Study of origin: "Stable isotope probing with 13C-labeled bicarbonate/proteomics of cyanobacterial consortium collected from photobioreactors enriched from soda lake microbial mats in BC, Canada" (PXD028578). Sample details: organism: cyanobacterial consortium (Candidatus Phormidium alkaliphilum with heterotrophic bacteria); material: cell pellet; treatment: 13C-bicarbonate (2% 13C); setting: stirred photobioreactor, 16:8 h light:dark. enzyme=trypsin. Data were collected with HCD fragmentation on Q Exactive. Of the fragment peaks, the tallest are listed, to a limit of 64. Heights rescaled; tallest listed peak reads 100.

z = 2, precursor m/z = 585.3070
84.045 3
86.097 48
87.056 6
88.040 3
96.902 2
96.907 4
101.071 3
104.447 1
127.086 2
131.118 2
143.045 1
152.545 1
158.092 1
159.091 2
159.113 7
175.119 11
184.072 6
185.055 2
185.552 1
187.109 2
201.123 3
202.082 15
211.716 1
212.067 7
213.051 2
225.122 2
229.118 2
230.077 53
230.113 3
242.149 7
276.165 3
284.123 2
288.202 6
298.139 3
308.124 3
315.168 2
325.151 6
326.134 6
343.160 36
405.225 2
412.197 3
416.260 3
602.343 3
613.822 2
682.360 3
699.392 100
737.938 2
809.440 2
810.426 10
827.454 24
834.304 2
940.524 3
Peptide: NDIQPWQLR
How sure: near certain
Alternatives: none
Molecular formula: C52H80N16O15
Theoretical neutral mass: 1168.5989 Da
Mass error: +0.5 ppm
Explained intensity: 86%
Backbone bonds with an ion: 7 of 8
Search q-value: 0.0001
Observed mass: 1168.599 Da
Stretches of unproven order: N1-D2
Fragment assignments:
mz,ion
84.045,imm. Q-NH3
86.097,imm. L/I
87.056,a1
88.040,imm. D
101.071,imm. Q
158.092,y1-NH3
159.091,imm. W
175.119,y1
201.123,int. DI-CO
202.082,a2
212.067,b2-H2O
213.051,b2-NH3
229.118,int. DI
230.077,b2
242.149,int. IQ
288.202,y2
315.168,a3
325.151,b3-H2O
326.134,b3-NH3
343.160,b3
412.197,int. QPW
416.260,y3
602.343,y4
682.360,y5-NH3
699.392,y5
810.426,y6-NH3
827.454,y6